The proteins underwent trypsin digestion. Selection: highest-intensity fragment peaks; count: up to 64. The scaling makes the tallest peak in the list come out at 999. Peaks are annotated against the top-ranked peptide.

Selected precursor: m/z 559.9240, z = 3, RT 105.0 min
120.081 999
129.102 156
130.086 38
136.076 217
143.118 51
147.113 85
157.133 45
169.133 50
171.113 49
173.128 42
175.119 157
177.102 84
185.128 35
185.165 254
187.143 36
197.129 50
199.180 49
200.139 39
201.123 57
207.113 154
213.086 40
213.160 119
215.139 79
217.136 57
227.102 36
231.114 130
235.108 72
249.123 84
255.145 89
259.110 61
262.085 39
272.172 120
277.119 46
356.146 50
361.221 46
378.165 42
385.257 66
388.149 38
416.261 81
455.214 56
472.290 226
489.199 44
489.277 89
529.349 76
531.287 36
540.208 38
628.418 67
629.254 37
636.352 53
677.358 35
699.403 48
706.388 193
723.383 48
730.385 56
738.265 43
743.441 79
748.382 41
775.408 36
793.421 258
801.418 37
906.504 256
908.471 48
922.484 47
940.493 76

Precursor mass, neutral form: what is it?
Using (m/z − 1.00728) × 3, the mass is 1676.750 Da.

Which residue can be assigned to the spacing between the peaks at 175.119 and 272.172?
Spacing 97.053 -> proline (P), residue mass 97.053.

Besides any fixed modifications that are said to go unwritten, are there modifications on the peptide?
Yes, it has carbamidomethylation on C5.

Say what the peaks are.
{"y1": 175.119, "y2": 272.172, "y3": 385.257, "y4": 472.290, "y6": 706.388, "y7": 793.421, "y8": 940.493, "b2": 277.119, "y2-NH3": 255.145, "y7-H2O": 775.408, "y8-H2O": 922.484, "b2-H2O": 259.110, "b3-H2O": 388.149, "b4-H2O": 489.199, "a2": 249.123, "a3": 378.165, "int. SL-CO": 173.128, "int. SL": 201.123, "int. FS-CO": 207.113, "int. FS": 235.108, "int. TC(+57.02)": 262.085, "F immonium": 120.081}

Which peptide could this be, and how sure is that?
{"EFETC(+57.02)AFSFSSLPR": "near certain"}

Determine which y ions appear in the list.
y1, y2, y3, y4, y6, y7 and y8.

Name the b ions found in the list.
b2.